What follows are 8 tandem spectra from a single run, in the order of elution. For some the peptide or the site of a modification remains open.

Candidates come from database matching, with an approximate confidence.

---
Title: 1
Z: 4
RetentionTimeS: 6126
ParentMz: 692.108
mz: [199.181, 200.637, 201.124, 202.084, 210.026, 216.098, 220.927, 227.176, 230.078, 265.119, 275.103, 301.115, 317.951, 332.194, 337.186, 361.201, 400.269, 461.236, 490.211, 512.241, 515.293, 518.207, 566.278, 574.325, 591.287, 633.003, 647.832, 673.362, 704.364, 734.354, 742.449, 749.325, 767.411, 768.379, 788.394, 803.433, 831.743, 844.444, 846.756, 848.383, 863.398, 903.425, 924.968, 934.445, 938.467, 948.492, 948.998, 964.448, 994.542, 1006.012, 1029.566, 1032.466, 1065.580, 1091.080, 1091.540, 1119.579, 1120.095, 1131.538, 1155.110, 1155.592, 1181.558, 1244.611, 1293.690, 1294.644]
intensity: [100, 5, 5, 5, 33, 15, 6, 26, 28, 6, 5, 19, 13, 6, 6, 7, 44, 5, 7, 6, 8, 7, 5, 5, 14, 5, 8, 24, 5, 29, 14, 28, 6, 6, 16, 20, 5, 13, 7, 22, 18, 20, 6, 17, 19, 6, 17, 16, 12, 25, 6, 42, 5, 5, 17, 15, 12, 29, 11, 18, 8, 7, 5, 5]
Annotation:
y_3	400.27
y_3^2	200.64
y_4	515.29
y_6	673.36
y_6^2	337.19
y_7	788.39
y_8	903.43
y_9	1032.47
y_10	1131.54
y_10^2	566.28
y_11	1244.61
y_17^2	948.49
y_18^2	1006.01
y_20^2	1091.08
y_21^2	1119.58
y_22^2	1155.11
y_24^3	846.76
b_2	227.18
b_14^2	704.36
a_2	199.18
internal ND-CO	202.08
internal ND	230.08
internal NDA	301.12
y_17^2 isotope	949.00
Plausible peptides:
* LINDAGGIN[Deamidated]GRPVEIIVEDDGTDPKR at M+1 (0.90)
Calculated monoisotopic mass: 2763.4039 Da; Intensity explained: 51%; Precursor neutral mass: 2764.403 Da (M+1 peak)

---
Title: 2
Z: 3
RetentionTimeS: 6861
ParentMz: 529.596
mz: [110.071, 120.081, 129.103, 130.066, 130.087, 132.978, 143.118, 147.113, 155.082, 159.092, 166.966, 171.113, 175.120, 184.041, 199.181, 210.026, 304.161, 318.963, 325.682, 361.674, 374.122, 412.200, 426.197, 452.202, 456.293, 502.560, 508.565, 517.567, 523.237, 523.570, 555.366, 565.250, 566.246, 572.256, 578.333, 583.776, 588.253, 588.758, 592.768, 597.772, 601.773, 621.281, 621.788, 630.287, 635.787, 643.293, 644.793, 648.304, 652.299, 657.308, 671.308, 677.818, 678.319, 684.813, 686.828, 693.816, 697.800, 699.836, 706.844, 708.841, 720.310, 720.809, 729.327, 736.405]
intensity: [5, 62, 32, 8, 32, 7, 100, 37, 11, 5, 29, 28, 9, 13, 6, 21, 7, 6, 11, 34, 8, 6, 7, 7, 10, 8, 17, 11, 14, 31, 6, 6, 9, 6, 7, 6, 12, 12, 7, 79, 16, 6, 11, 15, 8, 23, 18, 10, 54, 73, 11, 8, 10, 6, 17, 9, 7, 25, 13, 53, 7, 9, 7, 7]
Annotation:
y_1	147.11
y_5	578.33
y_7	736.41
y_8^2	452.20
y_11^2	601.77
y_12^2	652.30
y_13^2	708.84
b_2	171.11
y_1-H2O	129.10
y_1-NH3	130.09
y_11-H2O^2	592.77
y_12-H2O^2	643.29
y_13-H2O^2	699.84
a_2	143.12
immonium F	120.08
Plausible peptides:
* GLLTALDEGTANFVK with a calcium ion in place of two protons (+37.947 Da); the site is not settled (0.90)
Precursor neutral mass: 1585.766 Da

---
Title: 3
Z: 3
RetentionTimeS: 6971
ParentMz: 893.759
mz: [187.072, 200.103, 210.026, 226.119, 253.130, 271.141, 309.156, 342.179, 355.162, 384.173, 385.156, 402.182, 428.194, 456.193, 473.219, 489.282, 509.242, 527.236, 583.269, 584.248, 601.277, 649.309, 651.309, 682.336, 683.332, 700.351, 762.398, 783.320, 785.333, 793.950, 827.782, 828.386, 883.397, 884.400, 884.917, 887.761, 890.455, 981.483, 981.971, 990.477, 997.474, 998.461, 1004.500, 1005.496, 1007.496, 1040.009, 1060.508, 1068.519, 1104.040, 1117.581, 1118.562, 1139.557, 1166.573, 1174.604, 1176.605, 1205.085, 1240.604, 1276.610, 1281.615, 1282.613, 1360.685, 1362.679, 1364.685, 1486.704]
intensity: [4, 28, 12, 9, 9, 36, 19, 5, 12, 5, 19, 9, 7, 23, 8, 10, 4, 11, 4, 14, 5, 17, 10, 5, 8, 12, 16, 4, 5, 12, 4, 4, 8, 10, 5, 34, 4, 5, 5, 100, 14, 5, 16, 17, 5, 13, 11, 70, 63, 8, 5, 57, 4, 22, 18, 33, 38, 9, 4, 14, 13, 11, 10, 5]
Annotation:
y_5	489.28
y_6	649.31
y_7	762.40
y_8	890.46
y_9	1004.50
y_10	1117.58
y_11	1174.60
y_12	1360.69
y_18^2	990.48
y_19^2	1040.01
y_20^2	1068.52
y_21^2	1104.04
y_22^2	1139.56
y_23^2	1205.09
y_24^2	1240.60
b_2	200.10
b_3	271.14
b_4	402.18
b_5	473.22
b_7	601.28
b_8	700.35
y_18-NH3^2	981.97
b_3-H2O	253.13
b_4-H2O	384.17
b_4-NH3	385.16
b_5-NH3	456.19
b_7-H2O	583.27
b_7-NH3	584.25
b_8-H2O	682.34
precursor-H2O^3	887.76
internal PQ	226.12
y_9 isotope	1005.50
Plausible peptides:
* QAAMAAGVPQEATAWGLNQLC[Carbamidomethyl]GSGLR, carrying a sodium ion in place of a proton (+21.982 Da) at an undetermined site (0.90)
Precursor neutral mass: 2678.255 Da

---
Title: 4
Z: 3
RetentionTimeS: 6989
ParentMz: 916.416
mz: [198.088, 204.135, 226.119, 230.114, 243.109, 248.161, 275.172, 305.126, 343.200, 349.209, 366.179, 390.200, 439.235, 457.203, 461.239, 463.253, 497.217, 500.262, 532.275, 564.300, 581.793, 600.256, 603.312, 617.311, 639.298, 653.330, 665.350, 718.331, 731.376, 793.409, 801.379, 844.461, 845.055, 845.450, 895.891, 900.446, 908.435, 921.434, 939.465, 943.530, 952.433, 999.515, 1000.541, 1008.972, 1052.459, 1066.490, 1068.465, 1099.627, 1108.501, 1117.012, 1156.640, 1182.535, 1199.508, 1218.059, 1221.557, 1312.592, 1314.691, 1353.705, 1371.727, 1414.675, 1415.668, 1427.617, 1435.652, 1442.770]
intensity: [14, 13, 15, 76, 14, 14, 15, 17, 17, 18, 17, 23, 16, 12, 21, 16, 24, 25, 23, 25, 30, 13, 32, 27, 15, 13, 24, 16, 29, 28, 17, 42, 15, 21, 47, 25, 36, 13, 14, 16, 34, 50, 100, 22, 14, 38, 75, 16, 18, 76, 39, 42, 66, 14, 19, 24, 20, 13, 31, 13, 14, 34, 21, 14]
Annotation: no ion series assigned
Plausible peptides: no reliable match
Precursor neutral mass: 2746.226 Da

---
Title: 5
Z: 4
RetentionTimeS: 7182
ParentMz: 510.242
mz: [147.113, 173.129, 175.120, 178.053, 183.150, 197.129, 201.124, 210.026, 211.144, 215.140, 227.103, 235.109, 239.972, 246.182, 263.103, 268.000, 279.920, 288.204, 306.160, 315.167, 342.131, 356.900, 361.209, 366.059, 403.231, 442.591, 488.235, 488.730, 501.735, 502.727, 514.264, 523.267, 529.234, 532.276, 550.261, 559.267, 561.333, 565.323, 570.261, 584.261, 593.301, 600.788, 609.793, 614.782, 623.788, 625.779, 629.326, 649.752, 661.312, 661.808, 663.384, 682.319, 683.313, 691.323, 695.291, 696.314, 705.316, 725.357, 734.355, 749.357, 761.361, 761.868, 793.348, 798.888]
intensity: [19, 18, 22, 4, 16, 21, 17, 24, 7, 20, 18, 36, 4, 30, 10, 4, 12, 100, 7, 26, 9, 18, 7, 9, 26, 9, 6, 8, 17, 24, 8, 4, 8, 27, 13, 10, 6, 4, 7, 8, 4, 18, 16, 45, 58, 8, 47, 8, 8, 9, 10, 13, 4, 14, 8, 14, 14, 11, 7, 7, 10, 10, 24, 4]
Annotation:
y_1	175.12
y_2	288.20
y_3	403.23
y_4	532.28
y_5	629.33
y_5^2	315.17
y_11^2	695.29
y_13^2	793.35
y_4-H2O	514.26
y_5-H2O^2	306.16
a_2	215.14
internal PED	342.13
Plausible peptides:
* ELPLPVFGEPEYPEDIR plus a calcium ion in place of two protons (+37.947 Da), site not determined (0.40)
Precursor neutral mass: 2036.939 Da

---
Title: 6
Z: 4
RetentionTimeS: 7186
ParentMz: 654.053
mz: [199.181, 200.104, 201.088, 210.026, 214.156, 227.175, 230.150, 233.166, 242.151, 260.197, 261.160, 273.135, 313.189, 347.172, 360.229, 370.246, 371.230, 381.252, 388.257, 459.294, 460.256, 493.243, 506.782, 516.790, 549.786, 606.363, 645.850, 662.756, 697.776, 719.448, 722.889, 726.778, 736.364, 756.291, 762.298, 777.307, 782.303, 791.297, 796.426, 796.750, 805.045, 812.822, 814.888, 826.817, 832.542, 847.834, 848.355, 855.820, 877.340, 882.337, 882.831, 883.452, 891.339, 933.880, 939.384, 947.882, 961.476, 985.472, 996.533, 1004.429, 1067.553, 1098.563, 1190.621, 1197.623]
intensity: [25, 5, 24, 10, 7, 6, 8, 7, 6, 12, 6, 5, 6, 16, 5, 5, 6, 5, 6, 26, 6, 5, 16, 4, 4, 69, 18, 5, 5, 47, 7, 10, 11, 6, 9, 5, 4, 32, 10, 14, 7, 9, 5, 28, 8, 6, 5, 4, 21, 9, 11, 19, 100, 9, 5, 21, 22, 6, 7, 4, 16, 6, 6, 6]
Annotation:
y_2	260.20
y_3	388.26
y_4	459.29
y_4^2	230.15
y_5	606.36
y_6	719.45
y_6^2	360.23
b_2	201.09
y_3-H2O	370.25
y_3-NH3	371.23
internal AQI	313.19
internal FAQ	347.17
internal LFAQ	460.26
Plausible peptides:
* AEAGEDVLSNPGSEEEEILFAQIK plus a calcium ion in place of two protons (+37.947 Da), site not determined (0.40)
Precursor neutral mass: 2612.183 Da

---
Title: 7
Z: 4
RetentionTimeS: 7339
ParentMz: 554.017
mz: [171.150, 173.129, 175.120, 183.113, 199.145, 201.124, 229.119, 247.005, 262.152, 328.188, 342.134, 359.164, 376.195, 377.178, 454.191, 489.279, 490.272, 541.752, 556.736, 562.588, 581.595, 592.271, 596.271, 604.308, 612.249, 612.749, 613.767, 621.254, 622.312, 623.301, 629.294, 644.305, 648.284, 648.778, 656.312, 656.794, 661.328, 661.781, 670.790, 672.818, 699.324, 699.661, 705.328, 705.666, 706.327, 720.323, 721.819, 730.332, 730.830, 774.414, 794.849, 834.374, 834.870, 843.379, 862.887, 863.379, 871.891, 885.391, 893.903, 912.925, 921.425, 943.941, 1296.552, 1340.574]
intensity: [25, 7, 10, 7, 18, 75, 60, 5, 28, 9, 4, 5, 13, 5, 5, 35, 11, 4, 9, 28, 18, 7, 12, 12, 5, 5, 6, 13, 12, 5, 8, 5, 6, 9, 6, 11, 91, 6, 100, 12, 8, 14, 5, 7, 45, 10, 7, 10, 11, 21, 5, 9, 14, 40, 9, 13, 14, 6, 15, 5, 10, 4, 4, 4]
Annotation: no ion series assigned
Plausible peptides: unassigned
Precursor neutral mass: 2212.039 Da

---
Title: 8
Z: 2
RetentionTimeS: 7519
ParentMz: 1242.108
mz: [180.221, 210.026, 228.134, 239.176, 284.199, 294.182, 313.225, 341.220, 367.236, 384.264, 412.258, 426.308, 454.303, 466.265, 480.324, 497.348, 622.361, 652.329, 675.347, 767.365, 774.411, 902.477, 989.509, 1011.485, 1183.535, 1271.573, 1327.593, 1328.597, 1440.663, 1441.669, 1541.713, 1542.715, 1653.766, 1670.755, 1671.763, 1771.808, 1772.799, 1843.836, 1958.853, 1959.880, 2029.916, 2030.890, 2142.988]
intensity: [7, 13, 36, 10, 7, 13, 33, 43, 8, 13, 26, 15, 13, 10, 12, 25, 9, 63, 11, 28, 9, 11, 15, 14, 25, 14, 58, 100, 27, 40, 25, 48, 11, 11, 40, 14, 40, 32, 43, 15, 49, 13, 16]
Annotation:
y_2	294.18
y_4	466.27
y_6	652.33
y_7	767.37
y_9	1011.49
y_11	1183.54
y_13	1327.59
y_14	1440.66
y_15	1541.71
y_16	1670.76
y_17	1771.81
b_3	228.13
b_4	341.22
b_5	454.30
b_7-H2O	622.36
a_4	313.23
a_5	426.31
internal LGL	284.20
y_13 isotope	1328.60
y_14 isotope	1441.67
y_15 isotope	1542.72
y_16 isotope	1671.76
y_17 isotope	1772.80
Plausible peptides:
* GLGLLADATETLGSGDMLDGETAFK at M+1 (0.99)
Calculated monoisotopic mass: 2481.1945 Da; Intensity explained: 67%; Precursor neutral mass: 2482.201 Da (M+1 peak)

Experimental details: Enzymatic digestion was performed using trypsin. Spectra from Q Exactive.